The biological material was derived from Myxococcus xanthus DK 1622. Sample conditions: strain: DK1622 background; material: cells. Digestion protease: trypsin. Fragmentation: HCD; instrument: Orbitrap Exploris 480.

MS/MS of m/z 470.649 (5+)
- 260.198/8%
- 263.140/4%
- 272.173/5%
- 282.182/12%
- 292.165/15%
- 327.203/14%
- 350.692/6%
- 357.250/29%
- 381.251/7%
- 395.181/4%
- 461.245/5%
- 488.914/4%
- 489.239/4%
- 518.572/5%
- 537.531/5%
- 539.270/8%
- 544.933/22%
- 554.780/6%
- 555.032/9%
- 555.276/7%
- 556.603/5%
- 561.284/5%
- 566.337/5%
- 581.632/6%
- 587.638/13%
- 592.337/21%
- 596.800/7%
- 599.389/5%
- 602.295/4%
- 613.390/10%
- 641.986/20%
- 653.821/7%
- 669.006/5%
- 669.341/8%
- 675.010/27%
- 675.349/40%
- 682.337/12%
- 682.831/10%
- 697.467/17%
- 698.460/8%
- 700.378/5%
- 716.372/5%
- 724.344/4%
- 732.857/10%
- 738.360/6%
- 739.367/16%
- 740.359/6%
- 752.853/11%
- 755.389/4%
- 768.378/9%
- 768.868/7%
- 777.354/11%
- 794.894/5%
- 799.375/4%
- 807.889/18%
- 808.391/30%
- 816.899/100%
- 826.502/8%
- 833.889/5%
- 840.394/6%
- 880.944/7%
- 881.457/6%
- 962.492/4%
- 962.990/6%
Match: VNIVYKPATGNAQEQVELPLK plus a calcium ion in place of two protons (+37.947 Da), site not determined
Confidence: 90%
Protein match: Type VI secretion system-associated protein (MXAN_4807, Q1D305)
Species: Myxococcus xanthus
Annotated peaks: 260.198 y2; 263.140 VY internal; 292.165 YK internal; 327.203 b3; 357.250 y3; 561.284 y9++; 587.638 y16+++; 596.800 y10++; 641.986 y17+++; 653.821 y11++; 675.010 y18+++; 675.349 y18+++ isotope; 682.337 y12++; 724.344 y13-NH3++; 732.857 y13++; 768.378 y14++; 807.889 y15-H2O++; 808.391 y15-NH3++; 816.899 y15++; 826.502 y7; 880.944 y16++; 962.492 y17++; 962.990 y17++ isotope